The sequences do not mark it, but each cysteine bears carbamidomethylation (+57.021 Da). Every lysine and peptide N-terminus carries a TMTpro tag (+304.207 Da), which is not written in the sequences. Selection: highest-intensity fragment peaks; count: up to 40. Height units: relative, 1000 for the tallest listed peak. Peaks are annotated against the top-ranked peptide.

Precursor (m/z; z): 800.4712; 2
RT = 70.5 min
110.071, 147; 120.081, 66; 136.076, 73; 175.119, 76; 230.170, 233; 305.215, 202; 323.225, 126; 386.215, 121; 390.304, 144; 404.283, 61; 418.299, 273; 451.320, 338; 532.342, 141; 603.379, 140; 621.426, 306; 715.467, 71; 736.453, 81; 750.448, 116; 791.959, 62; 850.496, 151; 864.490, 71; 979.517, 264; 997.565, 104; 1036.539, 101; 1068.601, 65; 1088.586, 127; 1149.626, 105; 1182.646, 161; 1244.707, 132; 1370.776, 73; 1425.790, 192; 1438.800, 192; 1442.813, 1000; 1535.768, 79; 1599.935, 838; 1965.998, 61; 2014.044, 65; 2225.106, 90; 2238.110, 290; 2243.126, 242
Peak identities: 451.320 [y_1 +K]; 621.426 [y_3 +GL]; 736.453 [y_4 +D]; 850.496 [y_5 +N]; 997.565 [y_6 +F]; 1068.601 [y_7 +A]; 1182.646 [y_8 +N]; 418.299 [b_1 +I]; 532.342 [b_2 +N]; 603.379 [b_3 +A]; 750.448 [b_4 +F]; 864.490 [b_5 +N]; 979.517 [b_6 +D]; 1036.539 [b_7 +G]; 1149.626 [b_8 +L]; 390.304 [a_1]; 791.959 [prec-NH3++]; 1599.935 [prec]; 120.081 [imm. F]; 305.215 [whole tag]
Likeliest peptide: INAFNDGLK 99%
Modifications: only the fixed ones
Monoisotopic mass: 1598.9277 Da
Precursor mass error: +0.1 ppm
Share of listed intensity explained: 52%
Backbone bonds with an ion: 8 of 8
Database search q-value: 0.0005
Observed mass: 1598.928 Da
Order not shown by the fragments: none

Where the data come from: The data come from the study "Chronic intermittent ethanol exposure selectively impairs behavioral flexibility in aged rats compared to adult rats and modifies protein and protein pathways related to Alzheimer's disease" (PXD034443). The sample originates from Rattus norvegicus. The sample: material: hippocampus; time: young adult (8 weeks old at start); tmt mix: ethanol gavage and water gavage rats; fraction: 11. Enzymatic digestion was performed using trypsin. Spectra from Q Exactive HF.